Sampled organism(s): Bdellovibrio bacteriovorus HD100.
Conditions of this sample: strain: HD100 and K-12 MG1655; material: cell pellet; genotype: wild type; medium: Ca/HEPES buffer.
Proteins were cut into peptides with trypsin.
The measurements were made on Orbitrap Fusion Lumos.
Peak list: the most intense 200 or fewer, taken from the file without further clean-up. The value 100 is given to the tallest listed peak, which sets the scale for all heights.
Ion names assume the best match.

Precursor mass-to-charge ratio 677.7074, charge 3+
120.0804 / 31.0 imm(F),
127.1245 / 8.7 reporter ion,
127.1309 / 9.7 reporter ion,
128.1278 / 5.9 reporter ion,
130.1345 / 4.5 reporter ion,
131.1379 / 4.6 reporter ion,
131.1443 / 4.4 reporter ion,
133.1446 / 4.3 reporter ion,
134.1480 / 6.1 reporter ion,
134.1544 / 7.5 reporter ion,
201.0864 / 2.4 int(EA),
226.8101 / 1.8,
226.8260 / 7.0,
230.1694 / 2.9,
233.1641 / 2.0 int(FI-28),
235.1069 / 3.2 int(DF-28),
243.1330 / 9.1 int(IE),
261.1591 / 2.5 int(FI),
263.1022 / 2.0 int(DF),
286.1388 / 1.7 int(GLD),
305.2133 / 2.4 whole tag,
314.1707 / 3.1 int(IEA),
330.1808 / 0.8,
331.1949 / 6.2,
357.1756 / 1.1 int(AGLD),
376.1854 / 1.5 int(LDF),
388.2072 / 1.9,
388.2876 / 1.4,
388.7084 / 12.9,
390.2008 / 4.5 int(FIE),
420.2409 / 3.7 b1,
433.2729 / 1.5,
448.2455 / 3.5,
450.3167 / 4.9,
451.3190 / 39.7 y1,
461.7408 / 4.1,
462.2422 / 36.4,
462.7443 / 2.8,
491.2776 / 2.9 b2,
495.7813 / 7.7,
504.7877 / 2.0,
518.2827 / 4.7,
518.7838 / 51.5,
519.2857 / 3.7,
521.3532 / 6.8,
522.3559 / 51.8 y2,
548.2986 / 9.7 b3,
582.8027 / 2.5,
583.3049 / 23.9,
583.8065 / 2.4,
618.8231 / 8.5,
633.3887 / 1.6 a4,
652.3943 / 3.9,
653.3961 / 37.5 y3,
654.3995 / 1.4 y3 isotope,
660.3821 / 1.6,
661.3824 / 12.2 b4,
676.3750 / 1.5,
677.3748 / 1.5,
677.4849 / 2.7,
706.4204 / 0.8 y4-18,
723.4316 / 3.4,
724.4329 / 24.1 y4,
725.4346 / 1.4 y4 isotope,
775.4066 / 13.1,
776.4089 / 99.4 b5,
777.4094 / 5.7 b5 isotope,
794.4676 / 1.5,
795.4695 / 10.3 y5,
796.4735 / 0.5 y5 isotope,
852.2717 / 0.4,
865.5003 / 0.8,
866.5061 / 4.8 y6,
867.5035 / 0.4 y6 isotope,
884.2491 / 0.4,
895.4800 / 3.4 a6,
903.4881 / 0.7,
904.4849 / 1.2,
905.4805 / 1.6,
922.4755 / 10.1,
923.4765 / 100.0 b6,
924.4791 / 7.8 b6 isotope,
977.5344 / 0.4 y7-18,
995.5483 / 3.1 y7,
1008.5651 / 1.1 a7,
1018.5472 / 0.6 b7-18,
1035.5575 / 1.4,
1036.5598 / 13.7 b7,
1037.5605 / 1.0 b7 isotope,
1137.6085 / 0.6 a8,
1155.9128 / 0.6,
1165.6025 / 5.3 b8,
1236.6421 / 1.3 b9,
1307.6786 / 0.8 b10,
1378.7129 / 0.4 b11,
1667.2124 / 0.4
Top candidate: [+304.2071]-DAGLDFIEAAAMAK[+304.2071] (prob. 99%)
Modified residues: a TMTpro tag on the N-terminus and a TMTpro tag on K14
Theoretical neutral mass: 2030.1004 Da
Backbone bonds with an ion: 13 of 13
Protein: Short/branched chain specific acyl-CoA dehydrogenase, mitochondrial (Bd1973, Q6MLN4)
Neutral mass: 2030.100 Da
Residues the ladder does not order: none